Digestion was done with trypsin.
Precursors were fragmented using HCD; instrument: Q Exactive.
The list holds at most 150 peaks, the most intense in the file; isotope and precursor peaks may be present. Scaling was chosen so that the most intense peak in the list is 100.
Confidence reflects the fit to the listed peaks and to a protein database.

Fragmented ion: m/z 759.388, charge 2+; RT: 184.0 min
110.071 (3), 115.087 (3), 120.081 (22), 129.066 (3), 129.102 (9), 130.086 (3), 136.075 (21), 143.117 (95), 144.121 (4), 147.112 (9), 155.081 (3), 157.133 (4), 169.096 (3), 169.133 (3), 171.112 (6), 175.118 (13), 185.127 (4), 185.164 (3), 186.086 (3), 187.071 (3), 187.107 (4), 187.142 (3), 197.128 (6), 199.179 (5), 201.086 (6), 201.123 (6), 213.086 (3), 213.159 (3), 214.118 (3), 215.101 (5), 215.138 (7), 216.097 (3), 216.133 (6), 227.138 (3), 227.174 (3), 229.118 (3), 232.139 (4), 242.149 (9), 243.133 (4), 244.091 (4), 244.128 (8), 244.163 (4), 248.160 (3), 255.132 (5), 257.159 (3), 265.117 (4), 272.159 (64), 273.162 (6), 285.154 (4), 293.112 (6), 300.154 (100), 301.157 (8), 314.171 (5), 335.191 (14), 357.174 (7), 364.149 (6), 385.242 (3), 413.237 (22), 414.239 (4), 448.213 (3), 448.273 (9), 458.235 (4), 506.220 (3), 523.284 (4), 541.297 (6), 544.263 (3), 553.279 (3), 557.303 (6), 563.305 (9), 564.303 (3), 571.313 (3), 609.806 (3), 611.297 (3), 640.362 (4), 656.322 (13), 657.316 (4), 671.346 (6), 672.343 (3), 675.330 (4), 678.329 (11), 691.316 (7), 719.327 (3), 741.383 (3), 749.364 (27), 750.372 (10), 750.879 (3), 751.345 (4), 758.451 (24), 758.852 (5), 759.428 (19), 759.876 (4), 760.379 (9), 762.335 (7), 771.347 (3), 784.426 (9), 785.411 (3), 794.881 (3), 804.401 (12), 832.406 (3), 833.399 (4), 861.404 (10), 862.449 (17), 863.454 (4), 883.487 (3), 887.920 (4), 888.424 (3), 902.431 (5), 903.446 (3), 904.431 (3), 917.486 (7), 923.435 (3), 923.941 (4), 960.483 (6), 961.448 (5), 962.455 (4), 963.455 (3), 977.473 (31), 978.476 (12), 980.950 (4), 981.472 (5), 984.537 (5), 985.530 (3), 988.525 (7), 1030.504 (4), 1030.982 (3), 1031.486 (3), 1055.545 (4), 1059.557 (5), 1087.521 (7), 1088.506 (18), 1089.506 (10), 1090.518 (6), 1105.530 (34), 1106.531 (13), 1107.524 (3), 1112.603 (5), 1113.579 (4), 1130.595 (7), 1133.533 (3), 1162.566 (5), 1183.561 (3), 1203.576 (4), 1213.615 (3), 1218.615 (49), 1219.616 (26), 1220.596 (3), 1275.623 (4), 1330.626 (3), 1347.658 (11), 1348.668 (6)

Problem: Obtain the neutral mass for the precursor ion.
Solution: That works out to 1516.761 Da: (m/z − 1.00728) × 2.

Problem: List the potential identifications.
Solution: [Carbamidomethyl]-LEIQDIADDISTK - 0.85

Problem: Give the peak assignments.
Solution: 129.102 -> y1-H2O, 130.086 -> y1-NH3, 143.117 -> a1, 144.121 -> a1 isotope, 147.112 -> y1, 157.133 -> int(IA-CO), 171.112 -> b1, 185.127 -> int(IA), 187.071 -> int(AD), 201.123 -> int(IS), 215.138 -> int(EI-CO), 216.097 -> int(QD-CO), 229.118 -> int(DI), 242.149 -> int(IQ), 243.133 -> int(EI), 244.091 -> int(QD), 248.160 -> y2, 272.159 -> a2, 273.162 -> a2 isotope, 300.154 -> b2, 301.157 -> b2 isotope, 335.191 -> y3, 357.174 -> int(IQD), 385.242 -> a3, 413.237 -> b3, 414.239 -> b3 isotope, 448.273 -> y4, 523.284 -> b4-H2O, 541.297 -> b4, 544.263 -> y10-H2O++, 563.305 -> y5, 609.806 -> y11++, 656.322 -> b5, 678.329 -> y6, 749.364 -> y7, 750.372 -> y7 isotope, 862.449 -> y8, 863.454 -> y8 isotope, 977.473 -> y9, 978.476 -> y9 isotope, 1087.521 -> y10-H2O, 1088.506 -> y10-NH3, 1089.506 -> y10-NH3 isotope, 1090.518 -> y10-NH3 2nd isotope, 1105.530 -> y10, 1106.531 -> y10 isotope, 1218.615 -> y11, 1219.616 -> y11 isotope, 1330.626 -> y12-NH3, 1347.658 -> y12, 1348.668 -> y12 isotope